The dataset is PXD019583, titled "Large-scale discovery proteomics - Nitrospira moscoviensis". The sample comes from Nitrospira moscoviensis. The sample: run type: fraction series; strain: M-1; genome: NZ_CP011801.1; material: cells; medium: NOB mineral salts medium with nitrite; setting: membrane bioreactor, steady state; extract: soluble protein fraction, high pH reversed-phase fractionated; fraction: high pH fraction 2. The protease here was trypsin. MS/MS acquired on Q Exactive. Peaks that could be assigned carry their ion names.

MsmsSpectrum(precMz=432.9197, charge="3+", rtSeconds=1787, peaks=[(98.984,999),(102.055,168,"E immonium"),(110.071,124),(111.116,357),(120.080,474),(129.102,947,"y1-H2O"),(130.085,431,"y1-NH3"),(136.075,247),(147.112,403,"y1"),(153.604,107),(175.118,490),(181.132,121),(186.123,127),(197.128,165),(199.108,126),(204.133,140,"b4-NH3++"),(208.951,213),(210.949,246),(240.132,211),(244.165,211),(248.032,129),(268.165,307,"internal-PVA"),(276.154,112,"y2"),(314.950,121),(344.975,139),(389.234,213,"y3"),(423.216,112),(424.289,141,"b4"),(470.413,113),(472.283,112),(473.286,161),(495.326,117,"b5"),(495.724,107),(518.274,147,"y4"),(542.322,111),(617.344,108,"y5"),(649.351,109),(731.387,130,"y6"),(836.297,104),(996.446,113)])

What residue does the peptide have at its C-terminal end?
K, lysine.

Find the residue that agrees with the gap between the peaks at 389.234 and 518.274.
Delta = 129.040; match: glutamate (E) (residue mass 129.043).

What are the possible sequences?
KVPVAANVELEK (confident)

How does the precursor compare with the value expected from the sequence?
Expected m/z 432.9222; deviation -5.9 ppm.

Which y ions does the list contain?
y1, y2, y3, y4, y5 and y6.

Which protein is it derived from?
ATP-dependent zinc metalloprotease FtsH (ftsH, A0A0K2GB75), residues 339 to 350.

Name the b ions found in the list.
b4 and b5.